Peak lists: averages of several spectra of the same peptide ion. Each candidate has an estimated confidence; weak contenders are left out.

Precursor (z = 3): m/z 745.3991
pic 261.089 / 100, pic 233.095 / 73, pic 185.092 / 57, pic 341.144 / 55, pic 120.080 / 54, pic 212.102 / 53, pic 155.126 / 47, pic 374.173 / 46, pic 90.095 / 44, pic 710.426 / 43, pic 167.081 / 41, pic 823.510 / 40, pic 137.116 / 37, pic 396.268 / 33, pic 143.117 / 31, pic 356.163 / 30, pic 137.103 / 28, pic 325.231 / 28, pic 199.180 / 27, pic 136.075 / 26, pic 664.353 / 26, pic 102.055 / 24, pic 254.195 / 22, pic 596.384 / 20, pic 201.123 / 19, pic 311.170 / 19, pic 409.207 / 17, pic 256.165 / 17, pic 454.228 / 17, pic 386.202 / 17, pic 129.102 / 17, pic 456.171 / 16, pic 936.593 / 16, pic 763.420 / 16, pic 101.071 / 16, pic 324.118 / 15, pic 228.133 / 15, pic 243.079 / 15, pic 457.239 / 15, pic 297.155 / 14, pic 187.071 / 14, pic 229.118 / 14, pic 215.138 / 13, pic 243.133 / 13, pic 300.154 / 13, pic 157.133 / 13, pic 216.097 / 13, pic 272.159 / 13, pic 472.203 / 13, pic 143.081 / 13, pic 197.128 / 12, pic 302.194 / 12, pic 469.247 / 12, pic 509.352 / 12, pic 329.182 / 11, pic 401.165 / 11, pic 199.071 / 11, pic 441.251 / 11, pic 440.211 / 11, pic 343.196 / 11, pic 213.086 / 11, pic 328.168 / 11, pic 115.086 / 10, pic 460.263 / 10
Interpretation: EMLIADGIDPNELLNSLAAVK(+8.01)
P(correct): 0.99
Formula: C91[13C]6H164N22[15N]2O33S
Monoisotopic mass: 2233.1755 Da
Share of listed intensity explained: 51%
Backbone bonds with an ion: 11 of 20
Peak annotations: 102.055 (a1) | 137.116 (y1-H2O) | 155.126 (y1) | 233.095 (a2) | 243.079 (b2-H2O) | 254.195 (y2) | 256.165 (internal LAA) | 261.089 (b2) | 272.159 (internal SLA) | 300.154 (internal IAD) | 325.231 (y3) | 341.144 (internal PNE) | 343.196 (internal SLAA) | 356.163 (b3-H2O) | 374.173 (b3) | 386.202 (internal NSLA) | 396.268 (y4) | 401.165 (internal DGID) | 440.211 (internal IDPN) | 454.228 (internal PNEL) | 456.171 (internal DPNE) | 469.247 (b4-H2O) | 509.352 (y5) | 596.384 (y6) | 710.426 (y7) | 823.510 (y8) | 936.593 (y9)

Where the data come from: Sample: Escherichia coli. Method used for fragmentation: HCD.